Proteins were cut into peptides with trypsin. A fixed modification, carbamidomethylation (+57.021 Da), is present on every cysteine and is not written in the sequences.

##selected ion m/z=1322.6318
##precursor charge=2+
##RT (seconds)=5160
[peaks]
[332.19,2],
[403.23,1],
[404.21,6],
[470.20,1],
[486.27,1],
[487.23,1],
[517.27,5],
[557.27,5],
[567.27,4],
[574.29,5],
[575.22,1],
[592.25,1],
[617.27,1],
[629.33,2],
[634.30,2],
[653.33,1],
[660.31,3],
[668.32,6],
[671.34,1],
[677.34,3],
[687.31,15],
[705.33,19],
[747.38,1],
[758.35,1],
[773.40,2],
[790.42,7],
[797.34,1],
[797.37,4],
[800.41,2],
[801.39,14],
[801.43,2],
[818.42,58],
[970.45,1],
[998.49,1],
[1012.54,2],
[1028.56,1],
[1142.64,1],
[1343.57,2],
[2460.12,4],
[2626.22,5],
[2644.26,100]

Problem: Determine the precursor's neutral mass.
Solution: 2643.249 Da = 2 × (m/z − 1.00728).

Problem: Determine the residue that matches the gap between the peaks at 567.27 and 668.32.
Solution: The difference is 101.05, which corresponds to threonine (T), residue mass 101.05.

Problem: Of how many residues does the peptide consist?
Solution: 24 residues long.

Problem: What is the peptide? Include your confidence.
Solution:
1. AIFANGMIPIICCGESLETYEAGK (good)

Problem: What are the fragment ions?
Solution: y4 = 404.21, y5 = 567.27, y6 = 668.32, y7 = 797.37, y12 = 1343.57, y17^2+ = 970.45, y22 = 2460.12, b3 = 332.19, b4 = 403.23, b5 = 517.27, b6 = 574.29, b7 = 705.33, b8 = 818.42, b10 = 1028.56, b6-17 = 557.27, b8-18 = 800.41, b8-17 = 801.39, a7 = 677.34, a8 = 790.42

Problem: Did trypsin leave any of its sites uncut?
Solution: None were missed.

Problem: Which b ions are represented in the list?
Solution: b3, b4, b5, b6, b7, b8 and b10.